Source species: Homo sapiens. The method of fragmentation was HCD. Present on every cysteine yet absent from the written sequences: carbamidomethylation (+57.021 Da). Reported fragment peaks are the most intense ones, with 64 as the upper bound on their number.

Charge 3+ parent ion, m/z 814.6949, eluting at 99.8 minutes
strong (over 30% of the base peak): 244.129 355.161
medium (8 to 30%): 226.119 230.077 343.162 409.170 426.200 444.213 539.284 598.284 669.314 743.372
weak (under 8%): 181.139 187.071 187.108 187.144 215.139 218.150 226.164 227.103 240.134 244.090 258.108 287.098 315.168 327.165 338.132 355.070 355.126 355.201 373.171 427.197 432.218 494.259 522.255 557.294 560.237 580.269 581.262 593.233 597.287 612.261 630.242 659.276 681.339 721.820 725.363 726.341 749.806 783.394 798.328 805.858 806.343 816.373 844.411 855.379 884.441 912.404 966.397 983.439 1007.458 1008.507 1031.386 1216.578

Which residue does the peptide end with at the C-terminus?
Q (glutamine).

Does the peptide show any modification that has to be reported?
No, none.

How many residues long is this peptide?
Peptide length = 23 residues.

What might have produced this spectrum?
{"DNLTLWTADNAGEEGGEAPQEPQ": "99%"}

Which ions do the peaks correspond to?
y2 = 244.129, y3 = 373.171, y5 = 598.284, y6 = 669.314, y8 = 855.379, y9 = 912.404, b2 = 230.077, b3 = 343.162, b4 = 444.213, b5 = 557.294, b6 = 743.372, b7 = 844.411, y2-H2O = 226.119, y2-NH3 = 227.103, y3-H2O = 355.161, y5-H2O = 580.269, y5-NH3 = 581.262, b4-H2O = 426.200, b5-H2O = 539.284, b6-H2O = 725.363, b6-NH3 = 726.341, a3 = 315.168, internal AD = 187.071, internal LT-CO = 187.144, internal LT = 215.139, internal QE = 258.108

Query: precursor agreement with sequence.
The calculated m/z comes out at 814.6946, for an error of +0.4 ppm.

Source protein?
14-3-3 protein sigma (SFN, P31947), residues 225 to 247.